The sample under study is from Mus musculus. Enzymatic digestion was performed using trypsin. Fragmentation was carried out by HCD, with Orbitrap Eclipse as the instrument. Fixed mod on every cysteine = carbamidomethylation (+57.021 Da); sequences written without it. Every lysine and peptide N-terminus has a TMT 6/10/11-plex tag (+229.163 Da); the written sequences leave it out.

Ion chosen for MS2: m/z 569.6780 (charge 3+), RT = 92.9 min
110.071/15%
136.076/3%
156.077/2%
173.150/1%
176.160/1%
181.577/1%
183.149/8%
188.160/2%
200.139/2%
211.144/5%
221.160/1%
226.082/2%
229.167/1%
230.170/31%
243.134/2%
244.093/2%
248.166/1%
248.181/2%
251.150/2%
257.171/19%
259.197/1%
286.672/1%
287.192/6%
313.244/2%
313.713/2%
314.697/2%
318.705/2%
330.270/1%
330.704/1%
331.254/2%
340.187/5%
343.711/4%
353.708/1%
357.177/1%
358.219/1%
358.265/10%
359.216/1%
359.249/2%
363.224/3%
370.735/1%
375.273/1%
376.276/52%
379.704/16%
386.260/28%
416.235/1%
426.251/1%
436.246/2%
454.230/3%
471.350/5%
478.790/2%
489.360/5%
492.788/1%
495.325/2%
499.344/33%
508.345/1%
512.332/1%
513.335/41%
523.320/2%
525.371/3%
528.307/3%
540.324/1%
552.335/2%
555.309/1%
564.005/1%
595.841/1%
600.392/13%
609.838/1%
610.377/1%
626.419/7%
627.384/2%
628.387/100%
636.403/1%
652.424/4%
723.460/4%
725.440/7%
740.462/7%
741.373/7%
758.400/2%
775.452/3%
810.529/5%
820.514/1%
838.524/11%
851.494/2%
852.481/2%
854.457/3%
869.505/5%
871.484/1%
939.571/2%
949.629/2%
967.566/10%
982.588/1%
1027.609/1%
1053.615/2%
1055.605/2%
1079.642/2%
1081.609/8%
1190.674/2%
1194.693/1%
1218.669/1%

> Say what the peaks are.
376.276 (y1), 513.335 (y2), 257.171 (y2^2), 626.419 (y3), 313.713 (y3^2), 740.462 (y4), 370.735 (y4^2), 869.505 (y5), 982.588 (y6), 1079.642 (y7), 540.324 (y7^2), 287.192 (b1), 386.260 (b2), 499.344 (b3), 628.387 (b4), 725.440 (b5), 838.524 (b6), 967.566 (b7), 1081.609 (b8), 1194.693 (b9), 359.249 (y1-17), 495.325 (y2-18), 851.494 (y5-18), 852.481 (y5-17), 426.251 (y5-18^2), 1190.674 (y8-18), 595.841 (y8-18^2), 610.377 (b4-18), 820.514 (b6-18), 259.197 (a1), 358.265 (a2), 471.350 (a3), 600.392 (a4), 810.529 (a6), 939.571 (a7), 1053.615 (a8), 564.005 (parent-17^3), 183.149 (int(PL-28)), 211.144 (int(PL)), 226.082 (int(EN-18)), 243.134 (int(LE)), 244.093 (int(EN)), 251.150 (int(LH)), 340.187 (int(LEP)), 357.177 (int(LEN)), 454.230 (int(PLEN)), 110.071 (immonium H), 230.170 (cleaved tag)

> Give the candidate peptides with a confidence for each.
GVLEPLENLHK (99%)

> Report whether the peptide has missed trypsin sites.
Count: 0.

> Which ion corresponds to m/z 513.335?
The signal at m/z 513.335 corresponds to y2, namely the last 2 residues (HK), charge 1+.

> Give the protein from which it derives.
Protein TANC2 (Tanc2, A2A690), residues 518 to 528.